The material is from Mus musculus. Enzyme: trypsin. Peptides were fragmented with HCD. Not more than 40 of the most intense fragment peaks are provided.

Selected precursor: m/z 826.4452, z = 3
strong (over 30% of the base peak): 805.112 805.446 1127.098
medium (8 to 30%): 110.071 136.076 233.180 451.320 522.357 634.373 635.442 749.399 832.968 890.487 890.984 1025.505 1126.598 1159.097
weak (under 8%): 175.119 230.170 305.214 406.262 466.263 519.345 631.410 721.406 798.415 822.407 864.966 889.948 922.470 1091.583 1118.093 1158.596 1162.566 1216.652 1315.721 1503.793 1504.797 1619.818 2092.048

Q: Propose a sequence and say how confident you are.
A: (tmtpro)-TLN(deam)DM(ox)RQEYEQLIAK(tmtpro)
Probability: 99%

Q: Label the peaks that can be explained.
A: 136.076 [Imm-Y], 305.214 [intact tag], 406.262 [b_1], 451.320 [y_1], 519.345 [b_2], 522.357 [y_2], 634.373 [b_3], 635.442 [y_3], 721.406 [a_4], 749.399 [b_4], 805.112 [precursor-CH4SO+++], 805.446 [precursor-CH4SO+++ iso1], 832.968 [y_11-CH4SO++], 864.966 [y_11++]

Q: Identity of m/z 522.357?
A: m/z 522.357: y_2, the last 2 residues (AK), charge 1+.

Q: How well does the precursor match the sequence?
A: Against the calculated m/z of 826.4449, the error is +0.4 ppm.